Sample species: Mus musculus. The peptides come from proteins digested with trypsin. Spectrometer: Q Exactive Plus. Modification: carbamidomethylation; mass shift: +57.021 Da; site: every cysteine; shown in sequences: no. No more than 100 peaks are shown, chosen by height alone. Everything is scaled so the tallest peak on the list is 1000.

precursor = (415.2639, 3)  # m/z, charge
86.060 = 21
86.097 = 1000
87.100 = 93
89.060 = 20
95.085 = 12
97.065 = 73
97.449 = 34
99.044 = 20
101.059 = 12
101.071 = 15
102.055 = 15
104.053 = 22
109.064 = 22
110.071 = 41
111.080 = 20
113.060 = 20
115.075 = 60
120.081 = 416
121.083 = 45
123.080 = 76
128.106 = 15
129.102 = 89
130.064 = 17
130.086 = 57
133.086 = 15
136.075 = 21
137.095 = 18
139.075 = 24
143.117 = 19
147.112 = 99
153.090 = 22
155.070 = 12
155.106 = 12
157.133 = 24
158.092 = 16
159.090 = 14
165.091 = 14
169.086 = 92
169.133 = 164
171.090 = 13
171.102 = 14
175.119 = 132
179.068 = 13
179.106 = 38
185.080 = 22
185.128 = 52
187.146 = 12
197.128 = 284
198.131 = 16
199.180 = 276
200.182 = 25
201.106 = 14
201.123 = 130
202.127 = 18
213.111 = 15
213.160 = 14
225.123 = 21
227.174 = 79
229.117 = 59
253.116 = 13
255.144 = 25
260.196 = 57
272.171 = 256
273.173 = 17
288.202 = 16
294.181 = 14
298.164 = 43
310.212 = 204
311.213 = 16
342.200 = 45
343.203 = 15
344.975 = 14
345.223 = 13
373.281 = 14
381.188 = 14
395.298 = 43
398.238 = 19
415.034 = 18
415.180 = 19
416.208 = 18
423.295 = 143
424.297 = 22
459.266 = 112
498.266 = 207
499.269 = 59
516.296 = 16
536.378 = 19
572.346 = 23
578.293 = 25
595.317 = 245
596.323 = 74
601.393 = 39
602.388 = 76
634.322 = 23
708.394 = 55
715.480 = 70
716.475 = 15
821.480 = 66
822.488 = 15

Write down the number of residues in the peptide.
11 residues in total.

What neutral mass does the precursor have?
1242.770 Da, calculated as (m/z − 1.00728) × 3.

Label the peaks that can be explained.
175.119: y_1 +R, 272.171: y_2 +P, 498.266: y_4 +PE, 595.317: y_5 +P, 298.164: y_5++, 708.394: y_6 +L, 821.480: y_7 +I, 227.174: b_2 +LI, 423.295: b_4 +PV, 536.378: b_5 +I, 158.092: y_1-NH3, 255.144: y_2-NH3, 578.293: y_5-NH3, 199.180: a_2, 395.298: a_4, 169.133: internal-PV-CO, 197.128: internal-PV, 213.160: internal-VI, 310.212: internal-IPV, 86.097: Imm-L/I, 102.055: Imm-E, 87.100: Imm-L/I isotope, 198.131: internal-PV isotope, 200.182: a_2 isotope, 273.173: y_2 isotope, 311.213: internal-IPV isotope, 424.297: b_4 isotope, 499.269: y_4 isotope, 596.323: y_5 isotope, 822.488: y_7 isotope

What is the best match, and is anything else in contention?
LIPVILPPEPR
Conf.: 99%
Could also be: none close